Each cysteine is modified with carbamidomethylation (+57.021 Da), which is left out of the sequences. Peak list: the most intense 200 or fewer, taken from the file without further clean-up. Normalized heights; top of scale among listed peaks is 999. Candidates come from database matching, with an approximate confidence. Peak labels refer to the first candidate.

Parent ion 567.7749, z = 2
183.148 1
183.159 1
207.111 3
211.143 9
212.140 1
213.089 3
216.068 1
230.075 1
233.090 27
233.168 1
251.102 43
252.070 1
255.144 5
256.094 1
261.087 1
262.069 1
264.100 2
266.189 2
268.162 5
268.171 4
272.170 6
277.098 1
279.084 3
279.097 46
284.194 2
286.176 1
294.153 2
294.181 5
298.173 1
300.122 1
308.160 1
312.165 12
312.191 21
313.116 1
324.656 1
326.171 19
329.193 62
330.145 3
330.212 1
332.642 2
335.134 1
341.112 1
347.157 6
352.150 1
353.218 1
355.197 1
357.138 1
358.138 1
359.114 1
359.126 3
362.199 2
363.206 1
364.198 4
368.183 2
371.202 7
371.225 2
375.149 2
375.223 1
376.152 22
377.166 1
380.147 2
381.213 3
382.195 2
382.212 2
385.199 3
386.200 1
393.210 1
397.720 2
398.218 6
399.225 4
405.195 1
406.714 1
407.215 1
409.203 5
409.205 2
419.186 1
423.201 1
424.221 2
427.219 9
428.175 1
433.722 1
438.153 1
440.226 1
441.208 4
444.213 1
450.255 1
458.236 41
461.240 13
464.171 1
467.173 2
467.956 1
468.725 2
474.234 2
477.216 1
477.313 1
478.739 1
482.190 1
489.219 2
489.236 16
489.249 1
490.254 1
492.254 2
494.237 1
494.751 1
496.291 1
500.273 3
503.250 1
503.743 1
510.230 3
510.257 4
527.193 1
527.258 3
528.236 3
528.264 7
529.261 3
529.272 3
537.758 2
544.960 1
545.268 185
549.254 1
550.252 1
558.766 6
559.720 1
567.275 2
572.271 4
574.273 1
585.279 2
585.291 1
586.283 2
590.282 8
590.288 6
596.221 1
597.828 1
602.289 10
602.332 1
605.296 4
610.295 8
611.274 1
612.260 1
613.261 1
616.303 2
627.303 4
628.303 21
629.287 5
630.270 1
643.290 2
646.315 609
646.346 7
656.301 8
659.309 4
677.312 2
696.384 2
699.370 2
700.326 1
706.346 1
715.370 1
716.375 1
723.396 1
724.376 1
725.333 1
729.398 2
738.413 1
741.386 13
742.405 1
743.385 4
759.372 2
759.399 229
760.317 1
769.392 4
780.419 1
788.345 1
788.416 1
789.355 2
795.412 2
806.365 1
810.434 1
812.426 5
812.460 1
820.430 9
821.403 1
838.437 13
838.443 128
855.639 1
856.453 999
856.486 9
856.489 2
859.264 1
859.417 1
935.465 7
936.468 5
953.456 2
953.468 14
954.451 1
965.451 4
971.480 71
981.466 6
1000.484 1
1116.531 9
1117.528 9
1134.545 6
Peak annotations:
272.170	y2+ +PR
329.193	y3+ +G
458.236	y4+ +E
545.268	y5+ +S
646.315	y6+ +T
759.399	y7+ +L
856.453	y8+ +P
971.480	y9+ +D
279.097	b2+ +YD
376.152	b3+ +P
489.236	b4+ +L
590.282	b5+ +T
677.312	b6+ +S
255.144	y2-NH3+
312.165	y3-NH3+
440.226	y4-H2O+
441.208	y4-NH3+
527.258	y5-H2O+
528.236	y5-NH3+
628.303	y6-H2O+
629.287	y6-NH3+
741.386	y7-H2O+
371.202	y7-H2O++
838.443	y8-H2O+
953.468	y9-H2O+
261.087	b2-H2O+
358.138	b3-H2O+
572.271	b5-H2O+
659.309	b6-H2O+
788.345	b7-H2O+
251.102	a2+
461.240	a4+
558.766	precursor-H2O++
1134.545	precursor+
183.148	internal PL-CO
211.143	internal PL
213.089	internal DP
294.181	internal PLT-H2O
312.191	internal PLT
326.171	internal DPL
375.149	internal TSEG
399.225	internal PLTS
427.219	internal DPLT
528.264	internal PLTSE
585.291	internal PLTSEG
Proposed peptide: YDPLTSEGPR, 0.99
Modified residues: none
Chemical formula: C49H75N13O18
Precursor error: -0.0 ppm
Matched intensity: 88%
Backbone bonds with an ion: 8 of 9
Source protein: TonB1 protein (tonB1, A0A0H3C912)
Residues: 12-21
Precursor neutral mass: 1133.535 Da
Residues whose order the peaks leave open: P9-R10

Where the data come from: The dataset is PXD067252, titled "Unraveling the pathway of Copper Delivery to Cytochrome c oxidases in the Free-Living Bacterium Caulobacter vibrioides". The biological source of the sample is Caulobacter vibrioides NA1000. Sample conditions: strain: NA1000; material: whole cells. Proteins were proteolysed with trypsin. The mass spectrometer was timsTOF Pro.